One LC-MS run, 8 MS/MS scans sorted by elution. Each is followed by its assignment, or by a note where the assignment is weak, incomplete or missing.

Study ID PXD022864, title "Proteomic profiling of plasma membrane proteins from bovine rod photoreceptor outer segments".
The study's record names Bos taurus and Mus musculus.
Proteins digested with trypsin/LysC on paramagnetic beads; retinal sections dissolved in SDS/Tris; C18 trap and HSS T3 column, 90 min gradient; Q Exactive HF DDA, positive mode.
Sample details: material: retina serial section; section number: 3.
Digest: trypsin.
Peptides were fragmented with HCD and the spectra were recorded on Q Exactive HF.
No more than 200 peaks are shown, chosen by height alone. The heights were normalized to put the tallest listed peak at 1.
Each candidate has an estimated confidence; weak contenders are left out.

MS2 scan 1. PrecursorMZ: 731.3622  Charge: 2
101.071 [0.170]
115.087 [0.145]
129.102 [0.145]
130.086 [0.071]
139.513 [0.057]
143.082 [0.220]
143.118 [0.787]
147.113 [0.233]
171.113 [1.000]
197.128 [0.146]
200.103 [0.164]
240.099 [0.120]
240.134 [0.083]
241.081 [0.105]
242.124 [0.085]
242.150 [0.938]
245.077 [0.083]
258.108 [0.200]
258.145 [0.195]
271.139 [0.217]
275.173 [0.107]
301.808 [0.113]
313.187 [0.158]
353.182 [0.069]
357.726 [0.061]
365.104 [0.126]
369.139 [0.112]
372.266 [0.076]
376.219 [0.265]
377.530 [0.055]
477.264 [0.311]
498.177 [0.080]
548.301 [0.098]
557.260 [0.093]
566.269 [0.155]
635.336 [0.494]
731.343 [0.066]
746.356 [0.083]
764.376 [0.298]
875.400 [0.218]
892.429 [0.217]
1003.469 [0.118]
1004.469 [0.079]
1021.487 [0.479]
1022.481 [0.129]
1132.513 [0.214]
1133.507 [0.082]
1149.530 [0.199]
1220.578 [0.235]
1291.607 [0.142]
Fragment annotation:
- Q immonium, 101.071
- internal AA-CO, 115.087
- y1-H2O+, 129.102
- y1-NH3+, 130.086
- internal AA, 143.082
- a2+, 143.118
- y1+, 147.113
- b2+, 171.113
- internal AQ, 200.103
- b3+, 242.150
- internal QQ[Deamidated], 258.108
- y2-NH3+, 258.145
- internal AAQ, 271.139
- y2+, 275.173
- b4+, 313.187
- y3+, 376.219
- y4+, 477.264
- y5+, 548.301
- y10-H2O++, 566.269
- y6+, 635.336
- y7-H2O+, 746.356
- y7+, 764.376
- y8-NH3+, 875.400
- y8+, 892.429
- y9-H2O+, 1003.469
- y9-H2O+ 13C, 1004.469
- y9+, 1021.487
- y10-NH3+, 1132.513
- y10-NH3+ 13C, 1133.507
- y10+, 1149.530
- y11+, 1220.578
- y12+, 1291.607
Sequences that fit:
#1 AVAAQQ[Deamidated]QESATTQK (98%)
Molecular formula: C59H100N18O25; Monoisotopic mass: 1460.7107 Da; Share of listed intensity explained: 84%; Protein match: Short-wave-sensitive opsin 1 (Opn1sw, P51491); Residues: 227-240; Order not fixed by the main ion series: A1-V2

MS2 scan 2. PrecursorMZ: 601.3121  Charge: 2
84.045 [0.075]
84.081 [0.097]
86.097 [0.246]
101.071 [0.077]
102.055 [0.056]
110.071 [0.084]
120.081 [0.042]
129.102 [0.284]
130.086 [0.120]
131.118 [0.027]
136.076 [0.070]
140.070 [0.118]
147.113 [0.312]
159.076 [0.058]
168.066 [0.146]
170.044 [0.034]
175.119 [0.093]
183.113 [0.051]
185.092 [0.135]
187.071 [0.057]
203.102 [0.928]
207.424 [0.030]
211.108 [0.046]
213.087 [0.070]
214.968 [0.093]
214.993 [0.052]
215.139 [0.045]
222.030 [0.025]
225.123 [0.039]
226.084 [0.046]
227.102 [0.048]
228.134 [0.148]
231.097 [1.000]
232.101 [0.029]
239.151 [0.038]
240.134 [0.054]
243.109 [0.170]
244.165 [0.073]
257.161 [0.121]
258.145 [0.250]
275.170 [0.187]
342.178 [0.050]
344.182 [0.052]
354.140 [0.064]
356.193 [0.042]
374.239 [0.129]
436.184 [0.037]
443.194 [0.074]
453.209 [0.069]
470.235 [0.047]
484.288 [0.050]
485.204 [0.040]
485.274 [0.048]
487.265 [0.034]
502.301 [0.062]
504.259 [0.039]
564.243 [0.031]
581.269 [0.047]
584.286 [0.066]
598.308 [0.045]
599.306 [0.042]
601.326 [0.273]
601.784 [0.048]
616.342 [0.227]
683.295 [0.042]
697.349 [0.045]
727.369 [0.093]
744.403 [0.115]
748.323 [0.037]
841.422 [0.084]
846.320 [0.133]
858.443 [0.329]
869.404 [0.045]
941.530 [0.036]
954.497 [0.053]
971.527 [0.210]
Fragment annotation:
- E-H2O immonium, 84.045
- K-NH3 immonium, 84.081
- L/I immonium, 86.097
- Q immonium, 101.071
- E immonium, 102.055
- y1-H2O+, 129.102
- y1-NH3+, 130.086
- y1+, 147.113
- a2+, 203.102
- b2-H2O+, 213.087
- internal LN, 228.134
- b2+, 231.097
- b2+ 13C, 232.101
- internal NQ, 243.109
- y2-H2O+, 257.161
- y2-NH3+, 258.145
- y2+, 275.170
- internal NQV, 342.178
- b3+, 344.182
- internal LNQ, 356.193
- y3+, 374.239
- internal LNQN, 470.235
- y4-H2O+, 484.288
- y4-NH3+, 485.274
- y4+, 502.301
- y5+, 616.342
- b6-NH3+, 683.295
- y6-NH3+, 727.369
- y6+, 744.403
- y7-NH3+, 841.422
- y7+, 858.443
- y8-NH3+, 954.497
- y8+, 971.527
Sequences that fit:
#1 TELNQNQVQK (99%)
Molecular formula: C49H84N16O19; Monoisotopic mass: 1200.6099 Da; Share of listed intensity explained: 68%; Protein match: Hexokinase-2 (Hk2, O08528); Residues: 12-21; Order not fixed by the main ion series: T1-E2

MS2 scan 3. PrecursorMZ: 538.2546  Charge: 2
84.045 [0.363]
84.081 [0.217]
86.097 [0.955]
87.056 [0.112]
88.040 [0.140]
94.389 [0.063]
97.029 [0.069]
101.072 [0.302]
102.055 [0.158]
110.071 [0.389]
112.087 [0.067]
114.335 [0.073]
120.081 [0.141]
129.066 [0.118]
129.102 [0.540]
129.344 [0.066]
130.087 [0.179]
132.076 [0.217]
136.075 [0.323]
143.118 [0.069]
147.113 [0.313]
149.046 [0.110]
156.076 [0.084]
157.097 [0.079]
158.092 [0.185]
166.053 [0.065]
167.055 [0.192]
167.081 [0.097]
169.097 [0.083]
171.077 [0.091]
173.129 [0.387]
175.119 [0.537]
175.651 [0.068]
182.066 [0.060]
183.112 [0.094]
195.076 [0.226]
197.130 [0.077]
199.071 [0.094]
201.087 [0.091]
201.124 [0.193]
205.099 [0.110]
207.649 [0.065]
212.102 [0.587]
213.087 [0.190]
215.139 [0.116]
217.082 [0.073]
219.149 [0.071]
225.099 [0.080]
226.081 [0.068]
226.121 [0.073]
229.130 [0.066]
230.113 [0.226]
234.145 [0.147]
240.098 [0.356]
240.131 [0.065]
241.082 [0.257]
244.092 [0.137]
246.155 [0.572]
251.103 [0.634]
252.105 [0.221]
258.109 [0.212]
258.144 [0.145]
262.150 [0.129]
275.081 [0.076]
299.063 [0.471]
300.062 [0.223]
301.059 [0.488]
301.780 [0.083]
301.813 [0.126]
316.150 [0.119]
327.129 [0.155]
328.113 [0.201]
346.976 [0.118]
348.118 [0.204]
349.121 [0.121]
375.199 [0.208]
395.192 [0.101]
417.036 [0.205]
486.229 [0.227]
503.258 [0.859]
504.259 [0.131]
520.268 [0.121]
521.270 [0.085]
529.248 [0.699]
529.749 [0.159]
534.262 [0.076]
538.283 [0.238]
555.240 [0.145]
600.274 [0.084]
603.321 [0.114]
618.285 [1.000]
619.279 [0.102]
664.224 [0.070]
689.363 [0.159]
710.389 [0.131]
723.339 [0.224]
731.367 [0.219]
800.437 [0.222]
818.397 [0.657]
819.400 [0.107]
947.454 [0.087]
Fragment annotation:
- E-H2O immonium, 84.045
- L/I immonium, 86.097
- a1+, 101.072
- E immonium, 102.055
- R-NH3 immonium, 112.087
- y1-NH3+, 158.092
- internal SL-CO, 173.129
- y1+, 175.119
- internal SL-H2O, 183.112
- internal ES-H2O, 199.071
- internal EA, 201.087
- internal SL, 201.124
- internal ES, 217.082
- y2-NH3+, 229.130
- a2+, 230.113
- b2-H2O+, 240.098
- b2-NH3+, 241.082
- internal N[Deamidated]Q, 244.092
- y2+, 246.155
- b2+, 258.109
- internal SLN[Deamidated], 316.150
- b3-H2O+, 327.129
- b3-NH3+, 328.113
- y3+, 375.199
- y4-NH3+, 486.229
- y4+, 503.258
- y4+ 13C, 504.259
- prec-H2O++, 529.248
- prec-H2O++ 13C, 529.749
- b5-H2O+, 555.240
- y5-H2O+, 600.274
- y5+, 618.285
- y6+, 731.367
- y7+, 818.397
- y7+ 13C, 819.400
- y8+, 947.454
Sequences that fit:
#1 QESLN[Deamidated]QEAR (99%)
Molecular formula: C42H70N14O19; Monoisotopic mass: 1074.4942 Da; Share of listed intensity explained: 49%; Protein match: Sodium/potassium/calcium exchanger 1 (Slc24a1, Q91WD8); Residues: 659-667; Order not fixed by the main ion series: none

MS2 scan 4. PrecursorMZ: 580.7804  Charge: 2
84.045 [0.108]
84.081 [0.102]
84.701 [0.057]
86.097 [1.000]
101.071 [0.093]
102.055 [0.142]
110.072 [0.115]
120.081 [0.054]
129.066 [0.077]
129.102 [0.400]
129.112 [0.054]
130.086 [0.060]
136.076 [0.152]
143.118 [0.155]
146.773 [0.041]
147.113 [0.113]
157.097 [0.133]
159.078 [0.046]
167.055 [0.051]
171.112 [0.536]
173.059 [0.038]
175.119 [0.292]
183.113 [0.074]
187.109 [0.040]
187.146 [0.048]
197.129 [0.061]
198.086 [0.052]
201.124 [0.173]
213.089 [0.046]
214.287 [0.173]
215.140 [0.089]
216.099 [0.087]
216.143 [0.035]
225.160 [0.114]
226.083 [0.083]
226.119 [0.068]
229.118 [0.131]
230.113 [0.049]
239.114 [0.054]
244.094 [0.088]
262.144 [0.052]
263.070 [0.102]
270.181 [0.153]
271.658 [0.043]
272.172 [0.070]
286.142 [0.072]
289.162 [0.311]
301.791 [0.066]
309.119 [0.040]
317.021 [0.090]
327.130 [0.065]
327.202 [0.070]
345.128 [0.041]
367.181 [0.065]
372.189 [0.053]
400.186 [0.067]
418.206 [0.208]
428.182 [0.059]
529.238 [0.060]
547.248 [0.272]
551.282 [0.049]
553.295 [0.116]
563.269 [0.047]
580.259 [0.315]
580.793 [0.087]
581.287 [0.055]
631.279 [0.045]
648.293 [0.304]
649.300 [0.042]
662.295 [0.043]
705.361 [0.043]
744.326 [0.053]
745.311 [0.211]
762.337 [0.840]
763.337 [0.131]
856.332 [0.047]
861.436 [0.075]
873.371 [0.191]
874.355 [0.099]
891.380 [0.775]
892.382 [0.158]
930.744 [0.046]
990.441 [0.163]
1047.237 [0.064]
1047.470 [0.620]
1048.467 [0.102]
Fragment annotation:
- E-H2O immonium, 84.045
- L/I immonium, 86.097
- E immonium, 102.055
- internal GV-CO, 129.102
- R immonium, 129.112
- a2+, 143.118
- internal GV, 157.097
- b2+, 171.112
- y1+, 175.119
- internal NT-H2O, 198.086
- internal VE-CO, 201.124
- internal NT, 216.099
- internal EN-H2O, 226.083
- internal VE, 229.118
- internal EN, 244.094
- b3+, 270.181
- y2+, 289.162
- internal GVEN, 400.186
- y3+, 418.206
- y4-H2O+, 529.238
- y4+, 547.248
- y5+, 648.293
- y5+ 13C, 649.300
- y6-H2O+, 744.326
- y6-NH3+, 745.311
- y6+, 762.337
- y6+ 13C, 763.337
- y7-H2O+, 873.371
- y7-NH3+, 874.355
- y7+, 891.380
- y7+ 13C, 892.382
- y8+, 990.441
- y9+, 1047.470
- y9+ 13C, 1048.467
Sequences that fit:
#1 IGVENTEENR (99%)
Molecular formula: C46H77N15O20; Monoisotopic mass: 1159.5469 Da; Share of listed intensity explained: 68%; Order not fixed by the main ion series: none

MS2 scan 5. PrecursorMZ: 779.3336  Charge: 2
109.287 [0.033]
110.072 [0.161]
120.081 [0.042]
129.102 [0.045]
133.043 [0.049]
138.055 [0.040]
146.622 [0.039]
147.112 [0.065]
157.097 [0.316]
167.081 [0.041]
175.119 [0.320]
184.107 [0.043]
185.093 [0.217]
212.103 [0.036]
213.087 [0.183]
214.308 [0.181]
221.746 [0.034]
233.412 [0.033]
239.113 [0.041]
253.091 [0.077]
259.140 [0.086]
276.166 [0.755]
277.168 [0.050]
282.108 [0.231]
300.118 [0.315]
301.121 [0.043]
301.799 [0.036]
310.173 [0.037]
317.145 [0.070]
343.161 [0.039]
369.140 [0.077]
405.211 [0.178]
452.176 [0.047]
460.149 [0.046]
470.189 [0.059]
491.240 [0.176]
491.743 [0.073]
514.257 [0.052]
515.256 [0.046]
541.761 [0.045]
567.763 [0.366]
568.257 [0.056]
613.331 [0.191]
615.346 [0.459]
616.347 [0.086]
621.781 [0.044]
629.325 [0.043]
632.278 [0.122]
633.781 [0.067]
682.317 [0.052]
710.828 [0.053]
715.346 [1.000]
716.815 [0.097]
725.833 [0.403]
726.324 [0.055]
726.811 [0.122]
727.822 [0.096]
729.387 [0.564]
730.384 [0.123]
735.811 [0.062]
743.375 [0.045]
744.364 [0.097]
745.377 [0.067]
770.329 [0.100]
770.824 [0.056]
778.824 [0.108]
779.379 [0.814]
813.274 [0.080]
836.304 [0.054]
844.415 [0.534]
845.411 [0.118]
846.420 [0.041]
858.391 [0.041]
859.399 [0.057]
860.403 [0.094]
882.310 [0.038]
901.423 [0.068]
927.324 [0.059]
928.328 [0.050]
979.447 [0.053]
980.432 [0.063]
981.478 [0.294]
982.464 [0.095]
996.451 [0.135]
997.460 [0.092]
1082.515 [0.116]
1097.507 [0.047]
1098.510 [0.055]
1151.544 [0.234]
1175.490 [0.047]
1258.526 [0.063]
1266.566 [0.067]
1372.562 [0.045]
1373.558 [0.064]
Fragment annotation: -
Sequences that fit: no confident match

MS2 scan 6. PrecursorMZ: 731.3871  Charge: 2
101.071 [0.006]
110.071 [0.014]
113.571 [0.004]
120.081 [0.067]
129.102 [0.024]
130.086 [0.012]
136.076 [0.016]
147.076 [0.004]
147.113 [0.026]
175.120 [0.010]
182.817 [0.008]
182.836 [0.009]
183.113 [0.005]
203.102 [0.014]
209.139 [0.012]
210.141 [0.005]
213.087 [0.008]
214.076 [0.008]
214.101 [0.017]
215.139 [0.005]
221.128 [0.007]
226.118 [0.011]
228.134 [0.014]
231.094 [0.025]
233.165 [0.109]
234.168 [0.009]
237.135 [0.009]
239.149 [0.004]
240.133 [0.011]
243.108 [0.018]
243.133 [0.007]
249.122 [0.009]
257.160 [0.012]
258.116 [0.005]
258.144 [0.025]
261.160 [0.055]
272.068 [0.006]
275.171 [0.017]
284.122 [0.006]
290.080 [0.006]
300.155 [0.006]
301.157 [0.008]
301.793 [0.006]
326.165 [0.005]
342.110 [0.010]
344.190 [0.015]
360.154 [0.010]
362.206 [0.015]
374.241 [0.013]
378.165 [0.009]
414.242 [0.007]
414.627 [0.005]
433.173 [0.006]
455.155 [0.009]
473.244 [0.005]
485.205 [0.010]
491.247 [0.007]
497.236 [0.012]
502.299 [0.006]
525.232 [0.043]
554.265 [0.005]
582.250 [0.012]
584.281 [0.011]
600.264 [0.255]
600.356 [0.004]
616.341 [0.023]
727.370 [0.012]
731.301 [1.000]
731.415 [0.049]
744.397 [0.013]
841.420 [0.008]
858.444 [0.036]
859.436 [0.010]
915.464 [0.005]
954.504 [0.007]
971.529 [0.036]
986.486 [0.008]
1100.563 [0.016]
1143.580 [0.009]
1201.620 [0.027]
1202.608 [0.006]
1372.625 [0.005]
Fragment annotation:
- Q immonium, 101.071
- F immonium, 120.081
- y1-H2O+, 129.102
- y1-NH3+, 130.086
- y1+, 147.113
- internal EL-CO, 215.139
- internal FT-CO, 221.128
- internal LN, 228.134
- a2+, 233.165
- a2+ 13C, 234.168
- internal NQ, 243.108
- internal EL, 243.133
- internal FT, 249.122
- y2-H2O+, 257.160
- y2-NH3+, 258.144
- b2+, 261.160
- y2+, 275.171
- internal FTE-H2O, 360.154
- b3+, 362.206
- y3+, 374.241
- internal FTE, 378.165
- b4-H2O+, 473.244
- b4+, 491.247
- y4+, 502.299
- y5+, 616.341
- y6-NH3+, 727.370
- y6+, 744.397
- y7-NH3+, 841.420
- y7+, 858.444
- y8-NH3+, 954.504
- y8+, 971.529
- y9+, 1100.563
- y10+, 1201.620
Sequences that fit:
#1 LFTELNQNQVQK (99%)
Molecular formula: C64H104N18O21; Monoisotopic mass: 1460.7623 Da; Share of listed intensity explained: 28%; Protein match: Hexokinase-2 (Hk2, O08528); Residues: 10-21; Order not fixed by the main ion series: L1-F2

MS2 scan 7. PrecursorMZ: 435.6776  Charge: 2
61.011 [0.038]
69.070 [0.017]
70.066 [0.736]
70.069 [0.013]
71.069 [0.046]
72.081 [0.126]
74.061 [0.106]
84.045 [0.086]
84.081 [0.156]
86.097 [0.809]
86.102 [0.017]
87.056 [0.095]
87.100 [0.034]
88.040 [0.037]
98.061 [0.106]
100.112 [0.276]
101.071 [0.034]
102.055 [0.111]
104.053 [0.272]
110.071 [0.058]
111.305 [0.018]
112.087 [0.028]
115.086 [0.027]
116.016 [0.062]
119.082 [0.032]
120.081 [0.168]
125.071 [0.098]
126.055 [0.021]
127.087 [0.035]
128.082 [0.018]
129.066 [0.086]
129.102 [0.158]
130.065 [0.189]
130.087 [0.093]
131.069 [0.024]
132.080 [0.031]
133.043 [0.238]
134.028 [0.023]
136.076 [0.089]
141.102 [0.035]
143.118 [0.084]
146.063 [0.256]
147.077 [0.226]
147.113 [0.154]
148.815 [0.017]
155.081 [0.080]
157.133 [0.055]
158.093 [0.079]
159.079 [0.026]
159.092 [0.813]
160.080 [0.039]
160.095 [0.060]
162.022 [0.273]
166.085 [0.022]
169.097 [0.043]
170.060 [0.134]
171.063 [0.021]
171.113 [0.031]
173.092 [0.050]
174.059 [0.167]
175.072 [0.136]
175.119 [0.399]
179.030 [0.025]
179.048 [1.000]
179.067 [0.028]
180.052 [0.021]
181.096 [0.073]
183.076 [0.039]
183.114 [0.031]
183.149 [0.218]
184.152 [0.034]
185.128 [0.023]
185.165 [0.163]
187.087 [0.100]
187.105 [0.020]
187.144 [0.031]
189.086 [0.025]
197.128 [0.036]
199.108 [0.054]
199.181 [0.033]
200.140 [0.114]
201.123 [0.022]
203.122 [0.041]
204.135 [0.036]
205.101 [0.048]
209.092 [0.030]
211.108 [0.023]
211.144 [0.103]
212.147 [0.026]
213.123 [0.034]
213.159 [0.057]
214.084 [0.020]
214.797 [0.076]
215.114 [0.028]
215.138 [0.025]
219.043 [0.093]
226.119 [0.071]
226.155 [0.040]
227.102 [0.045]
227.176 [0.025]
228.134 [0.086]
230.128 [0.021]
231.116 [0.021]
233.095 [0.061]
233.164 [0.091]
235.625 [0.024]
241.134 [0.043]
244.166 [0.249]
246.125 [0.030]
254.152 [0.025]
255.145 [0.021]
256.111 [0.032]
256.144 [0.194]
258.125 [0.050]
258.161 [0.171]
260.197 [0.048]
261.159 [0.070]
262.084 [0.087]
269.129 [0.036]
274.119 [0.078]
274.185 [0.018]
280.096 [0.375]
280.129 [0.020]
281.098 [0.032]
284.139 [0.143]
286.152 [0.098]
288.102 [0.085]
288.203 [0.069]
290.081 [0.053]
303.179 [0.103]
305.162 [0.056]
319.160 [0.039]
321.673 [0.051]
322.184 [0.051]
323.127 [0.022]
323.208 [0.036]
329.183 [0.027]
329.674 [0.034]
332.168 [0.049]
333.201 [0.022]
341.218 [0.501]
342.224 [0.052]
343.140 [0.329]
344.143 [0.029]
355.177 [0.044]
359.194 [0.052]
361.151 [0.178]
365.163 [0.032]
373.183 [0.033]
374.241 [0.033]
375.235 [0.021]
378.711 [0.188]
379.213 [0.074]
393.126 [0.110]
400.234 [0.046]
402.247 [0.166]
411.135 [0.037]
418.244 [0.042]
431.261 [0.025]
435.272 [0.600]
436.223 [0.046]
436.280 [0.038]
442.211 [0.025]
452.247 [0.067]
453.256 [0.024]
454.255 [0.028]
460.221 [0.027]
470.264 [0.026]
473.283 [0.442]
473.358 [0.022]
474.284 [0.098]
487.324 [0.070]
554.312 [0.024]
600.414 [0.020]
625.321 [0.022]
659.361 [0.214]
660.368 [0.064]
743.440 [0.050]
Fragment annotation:
- V immonium, 72.081
- T immonium, 74.061
- M immonium, 104.053
- C(cam) immonium, 133.043
- a2+, 147.077
- W immonium, 159.092
- W immonium 13C, 160.095
- b2+, 175.072
- y1+, 179.048
- y1+ 13C, 180.052
- y2-H2O+, 262.084
- y2+, 280.096
- y2+ 13C, 281.098
- b3-H2O+, 343.140
- b3-H2O+ 13C, 344.143
- b3+, 361.151
- y3-H2O+, 393.126
- y3+, 411.135
- b4-H2O+, 442.211
- b4+, 460.221
Sequences that fit:
#1 SSWVMTC[Carbamidomethyl] (95%)
Molecular formula: C36H55N9O12S2; Monoisotopic mass: 869.3412 Da; Share of listed intensity explained: 24%; Order not fixed by the main ion series: none

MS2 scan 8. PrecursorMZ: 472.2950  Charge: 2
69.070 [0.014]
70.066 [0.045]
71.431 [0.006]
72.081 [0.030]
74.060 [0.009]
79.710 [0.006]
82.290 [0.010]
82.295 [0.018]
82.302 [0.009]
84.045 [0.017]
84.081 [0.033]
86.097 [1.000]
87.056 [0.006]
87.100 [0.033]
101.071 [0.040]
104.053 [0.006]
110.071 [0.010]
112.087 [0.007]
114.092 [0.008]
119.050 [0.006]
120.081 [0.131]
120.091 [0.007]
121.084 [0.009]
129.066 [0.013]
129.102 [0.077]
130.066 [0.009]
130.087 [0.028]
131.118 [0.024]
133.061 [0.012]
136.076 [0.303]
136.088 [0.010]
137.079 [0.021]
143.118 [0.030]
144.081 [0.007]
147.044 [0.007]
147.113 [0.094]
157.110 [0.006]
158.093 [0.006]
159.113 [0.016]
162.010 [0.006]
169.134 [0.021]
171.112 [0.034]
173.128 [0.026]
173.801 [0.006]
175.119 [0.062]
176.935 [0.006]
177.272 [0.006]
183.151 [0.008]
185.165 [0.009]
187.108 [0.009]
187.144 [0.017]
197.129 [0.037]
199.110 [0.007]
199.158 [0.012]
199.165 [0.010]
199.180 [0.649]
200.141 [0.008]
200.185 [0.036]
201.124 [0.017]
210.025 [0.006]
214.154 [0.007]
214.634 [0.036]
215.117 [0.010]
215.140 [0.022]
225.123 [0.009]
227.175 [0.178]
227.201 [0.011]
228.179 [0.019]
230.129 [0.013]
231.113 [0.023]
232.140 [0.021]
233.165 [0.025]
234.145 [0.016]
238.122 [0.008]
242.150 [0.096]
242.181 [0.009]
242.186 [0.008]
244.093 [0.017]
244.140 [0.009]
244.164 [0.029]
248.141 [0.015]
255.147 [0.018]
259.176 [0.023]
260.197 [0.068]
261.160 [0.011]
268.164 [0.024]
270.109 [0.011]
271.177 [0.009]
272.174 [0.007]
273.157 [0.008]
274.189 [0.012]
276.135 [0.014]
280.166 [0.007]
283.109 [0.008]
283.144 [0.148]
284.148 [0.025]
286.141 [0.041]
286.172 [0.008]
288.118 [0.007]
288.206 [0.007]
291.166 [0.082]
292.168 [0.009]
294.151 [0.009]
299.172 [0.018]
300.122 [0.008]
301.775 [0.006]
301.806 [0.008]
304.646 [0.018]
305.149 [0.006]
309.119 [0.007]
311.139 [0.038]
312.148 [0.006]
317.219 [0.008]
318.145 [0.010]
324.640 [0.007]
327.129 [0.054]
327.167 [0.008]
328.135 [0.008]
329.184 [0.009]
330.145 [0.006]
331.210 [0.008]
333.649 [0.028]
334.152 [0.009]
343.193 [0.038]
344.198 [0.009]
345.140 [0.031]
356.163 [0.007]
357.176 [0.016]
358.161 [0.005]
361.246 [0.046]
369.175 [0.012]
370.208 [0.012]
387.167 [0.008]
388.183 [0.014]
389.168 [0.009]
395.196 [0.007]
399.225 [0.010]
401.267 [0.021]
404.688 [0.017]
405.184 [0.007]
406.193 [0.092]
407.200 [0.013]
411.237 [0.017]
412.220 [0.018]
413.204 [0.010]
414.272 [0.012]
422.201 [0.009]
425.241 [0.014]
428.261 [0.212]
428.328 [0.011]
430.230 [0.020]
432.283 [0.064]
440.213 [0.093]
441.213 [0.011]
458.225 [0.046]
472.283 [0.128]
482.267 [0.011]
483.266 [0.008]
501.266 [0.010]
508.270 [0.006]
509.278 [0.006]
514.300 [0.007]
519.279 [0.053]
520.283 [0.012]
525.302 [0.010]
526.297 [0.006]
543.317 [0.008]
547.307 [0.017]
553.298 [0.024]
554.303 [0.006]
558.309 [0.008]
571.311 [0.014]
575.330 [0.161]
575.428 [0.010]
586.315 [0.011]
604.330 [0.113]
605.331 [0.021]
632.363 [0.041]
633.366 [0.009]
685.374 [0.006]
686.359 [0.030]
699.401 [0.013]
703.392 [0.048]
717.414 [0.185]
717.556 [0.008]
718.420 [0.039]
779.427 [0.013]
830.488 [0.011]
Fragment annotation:
- T immonium, 74.060
- K-NH3 immonium, 84.081
- L/I immonium, 86.097
- L/I immonium 13C, 87.100
- y1-H2O+, 129.102
- y1-NH3+, 130.087
- internal IG-CO, 143.118
- y1+, 147.113
- internal IG, 171.112
- internal TL-CO, 187.144
- internal TL-H2O, 197.129
- a2+, 199.180
- a2+ 13C, 200.185
- internal TL, 215.140
- b2+, 227.175
- b2+ 13C, 228.179
- y2-H2O+, 242.186
- internal GDA, 244.093
- y2+, 260.197
- internal DAT-H2O, 270.109
- internal IGD, 286.141
- internal DAT, 288.118
- internal GDAT, 345.140
- internal IGDA, 357.176
- y3+, 361.246
- internal IIGD, 399.225
- y4-H2O+, 414.272
- y4+, 432.283
- y5+, 547.307
- y6-H2O+, 586.315
- y6+, 604.330
- y6+ 13C, 605.331
- y7-H2O+, 699.401
- y7+, 717.414
- y7+ 13C, 718.420
Sequences that fit:
#1 LIIGDATLK (99%)
Molecular formula: C43H78N10O13; Monoisotopic mass: 942.5750 Da; Share of listed intensity explained: 47%; Order not fixed by the main ion series: none